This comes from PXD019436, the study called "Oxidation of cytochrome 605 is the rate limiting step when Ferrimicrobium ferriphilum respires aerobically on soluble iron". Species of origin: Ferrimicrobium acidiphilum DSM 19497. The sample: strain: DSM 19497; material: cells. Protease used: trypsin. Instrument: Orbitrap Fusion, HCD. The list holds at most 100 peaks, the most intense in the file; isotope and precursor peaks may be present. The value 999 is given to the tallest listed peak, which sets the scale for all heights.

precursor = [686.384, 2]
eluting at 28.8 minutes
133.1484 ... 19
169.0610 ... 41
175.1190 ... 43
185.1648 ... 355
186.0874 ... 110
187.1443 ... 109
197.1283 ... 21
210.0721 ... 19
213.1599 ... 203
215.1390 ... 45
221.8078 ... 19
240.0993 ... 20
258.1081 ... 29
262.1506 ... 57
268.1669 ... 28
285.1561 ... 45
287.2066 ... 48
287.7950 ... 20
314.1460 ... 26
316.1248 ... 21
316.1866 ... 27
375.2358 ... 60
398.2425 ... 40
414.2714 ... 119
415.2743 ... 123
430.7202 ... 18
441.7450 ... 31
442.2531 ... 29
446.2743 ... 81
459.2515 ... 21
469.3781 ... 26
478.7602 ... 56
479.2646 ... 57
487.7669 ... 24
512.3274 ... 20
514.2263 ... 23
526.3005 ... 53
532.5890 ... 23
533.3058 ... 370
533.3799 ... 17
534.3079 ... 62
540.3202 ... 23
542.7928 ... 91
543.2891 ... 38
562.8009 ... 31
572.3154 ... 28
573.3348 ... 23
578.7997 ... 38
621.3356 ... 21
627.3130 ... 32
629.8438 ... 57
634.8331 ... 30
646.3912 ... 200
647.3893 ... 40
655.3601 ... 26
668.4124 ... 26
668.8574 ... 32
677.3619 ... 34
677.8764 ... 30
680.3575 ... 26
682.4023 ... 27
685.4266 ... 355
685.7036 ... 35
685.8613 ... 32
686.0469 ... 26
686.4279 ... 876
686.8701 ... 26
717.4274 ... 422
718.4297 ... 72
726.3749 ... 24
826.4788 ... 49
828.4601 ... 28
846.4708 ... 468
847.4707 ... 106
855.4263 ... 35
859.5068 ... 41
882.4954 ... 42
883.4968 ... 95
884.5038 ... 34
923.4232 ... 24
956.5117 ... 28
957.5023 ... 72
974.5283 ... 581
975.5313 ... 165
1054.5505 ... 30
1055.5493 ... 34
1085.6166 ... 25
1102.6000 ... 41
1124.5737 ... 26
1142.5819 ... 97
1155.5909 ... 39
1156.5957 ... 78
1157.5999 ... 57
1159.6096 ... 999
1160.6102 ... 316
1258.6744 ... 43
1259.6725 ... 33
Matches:
* IVGQQEAISALSR | 0.99
Mods: none; Share of listed intensity explained: 63%; Backbone bonds with an ion: 12 of 12; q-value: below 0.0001; Source protein: ATP-dependent Clp protease ATP-binding subunit ClpC1 (clpC1, A0A0D8FUM5); Protein positions: 530-542; Order taken from the database: none
Annotation: y1+ at 175.1190, a2+ at 185.1648, int GQ at 186.0874, b2+ at 213.1599, int QE-H2O at 240.0993, int QE at 258.1081, y2+ at 262.1506, int VGQ at 285.1561, int GQQ at 314.1460, y3+ at 375.2358, b4+ at 398.2425, y4+ at 446.2743, y9-H2O++ at 478.7602, y9-H2O++ isotope at 479.2646, y9++ at 487.7669, b5+ at 526.3005, y5+ at 533.3058, y5+ isotope at 534.3079, y10-H2O++ at 542.7928, y12-NH3++ at 621.3356, y12++ at 629.8438, y6+ at 646.3912, y6+ isotope at 647.3893, p-NH3++ at 677.8764, y7+ at 717.4274, y7+ isotope at 718.4297, b7+ at 726.3749, y8-H2O+ at 828.4601, y8+ at 846.4708, y8+ isotope at 847.4707, y9-H2O+ at 956.5117, y9-NH3+ at 957.5023, y9+ at 974.5283, y9+ isotope at 975.5313, y10+ at 1102.6000, y11-NH3+ at 1142.5819, y11+ at 1159.6096, y11+ isotope at 1160.6102, y12+ at 1258.6744, y12+ isotope at 1259.6725